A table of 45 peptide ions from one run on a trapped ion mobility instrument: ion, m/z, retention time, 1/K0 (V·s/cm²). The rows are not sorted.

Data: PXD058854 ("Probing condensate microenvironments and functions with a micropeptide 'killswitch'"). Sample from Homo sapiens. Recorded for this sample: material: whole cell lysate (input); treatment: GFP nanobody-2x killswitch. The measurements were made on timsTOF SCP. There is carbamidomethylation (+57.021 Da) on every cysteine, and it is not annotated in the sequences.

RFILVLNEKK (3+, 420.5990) RT 28.3 min; 1/K0 = 0.745
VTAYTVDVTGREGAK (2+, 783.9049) RT 21.7 min; 1/K0 = 1.059
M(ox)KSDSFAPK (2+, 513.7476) RT 11.9 min; 1/K0 = 0.866
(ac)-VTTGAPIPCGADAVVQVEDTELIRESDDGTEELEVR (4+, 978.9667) RT 50.8 min; 1/K0 = 1.164
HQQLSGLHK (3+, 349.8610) RT 11.3 min; 1/K0 = 0.674
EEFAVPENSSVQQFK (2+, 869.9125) RT 33.9 min; 1/K0 = 1.094
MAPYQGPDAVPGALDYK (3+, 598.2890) RT 36.8 min; 1/K0 = 0.908
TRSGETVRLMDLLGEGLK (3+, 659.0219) RT 45.7 min; 1/K0 = 0.862
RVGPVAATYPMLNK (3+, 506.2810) RT 30.2 min; 1/K0 = 0.845
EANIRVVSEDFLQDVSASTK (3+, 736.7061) RT 47.3 min; 1/K0 = 0.898
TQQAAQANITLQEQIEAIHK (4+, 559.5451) RT 35.8 min; 1/K0 = 0.831
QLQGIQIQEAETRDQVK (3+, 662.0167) RT 27.4 min; 1/K0 = 0.926
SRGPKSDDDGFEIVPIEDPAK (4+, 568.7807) RT 36.3 min; 1/K0 = 0.902
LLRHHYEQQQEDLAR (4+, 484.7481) RT 13.5 min; 1/K0 = 0.789
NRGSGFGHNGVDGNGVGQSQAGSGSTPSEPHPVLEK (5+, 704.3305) RT 22.8 min; 1/K0 = 1.018
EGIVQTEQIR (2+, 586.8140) RT 22.6 min; 1/K0 = 0.890
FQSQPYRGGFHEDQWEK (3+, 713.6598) RT 24.8 min; 1/K0 = 0.959
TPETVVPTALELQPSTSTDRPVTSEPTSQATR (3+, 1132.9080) RT 39.5 min; 1/K0 = 1.157
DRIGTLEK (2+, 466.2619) RT 14.5 min; 1/K0 = 0.811
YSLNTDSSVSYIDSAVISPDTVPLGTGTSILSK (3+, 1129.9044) RT 55.8 min; 1/K0 = 1.139
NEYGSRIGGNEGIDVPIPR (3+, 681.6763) RT 36.5 min; 1/K0 = 0.914
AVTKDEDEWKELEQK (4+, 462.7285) RT 23.8 min; 1/K0 = 0.769
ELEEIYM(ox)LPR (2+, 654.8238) RT 38.0 min; 1/K0 = 0.953
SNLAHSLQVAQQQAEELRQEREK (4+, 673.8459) RT 33.9 min; 1/K0 = 0.896
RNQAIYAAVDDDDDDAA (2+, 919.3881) RT 26.1 min; 1/K0 = 1.107
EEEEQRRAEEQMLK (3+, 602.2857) RT 15.9 min; 1/K0 = 0.853
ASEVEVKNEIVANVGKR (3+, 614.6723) RT 26.4 min; 1/K0 = 0.888
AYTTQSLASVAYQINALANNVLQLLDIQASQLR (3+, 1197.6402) RT 66.0 min; 1/K0 = 1.167
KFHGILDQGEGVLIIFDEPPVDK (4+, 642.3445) RT 53.8 min; 1/K0 = 0.907
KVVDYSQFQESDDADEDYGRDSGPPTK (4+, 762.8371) RT 25.6 min; 1/K0 = 0.963
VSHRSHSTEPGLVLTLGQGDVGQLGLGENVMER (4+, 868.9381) RT 44.8 min; 1/K0 = 0.931
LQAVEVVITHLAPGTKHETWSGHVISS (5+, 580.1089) RT 43.8 min; 1/K0 = 0.847
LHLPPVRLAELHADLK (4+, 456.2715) RT 39.5 min; 1/K0 = 0.785
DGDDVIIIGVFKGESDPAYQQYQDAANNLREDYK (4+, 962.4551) RT 50.5 min; 1/K0 = 1.115
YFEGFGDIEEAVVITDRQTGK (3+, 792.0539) RT 50.1 min; 1/K0 = 1.022
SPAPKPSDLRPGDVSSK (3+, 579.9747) RT 17.8 min; 1/K0 = 0.867
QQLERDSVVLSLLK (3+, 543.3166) RT 42.8 min; 1/K0 = 0.829
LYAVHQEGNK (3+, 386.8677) RT 12.5 min; 1/K0 = 0.744
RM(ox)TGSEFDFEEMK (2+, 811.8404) RT 30.2 min; 1/K0 = 1.047
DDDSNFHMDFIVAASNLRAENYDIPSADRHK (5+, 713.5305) RT 45.2 min; 1/K0 = 0.916
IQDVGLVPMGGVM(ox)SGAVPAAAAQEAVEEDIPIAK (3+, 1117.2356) RT 55.5 min; 1/K0 = 1.240
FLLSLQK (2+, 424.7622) RT 38.0 min; 1/K0 = 0.782
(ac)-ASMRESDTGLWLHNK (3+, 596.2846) RT 31.8 min; 1/K0 = 0.881
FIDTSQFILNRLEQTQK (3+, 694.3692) RT 46.7 min; 1/K0 = 0.908
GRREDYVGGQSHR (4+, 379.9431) RT 10.7 min; 1/K0 = 0.703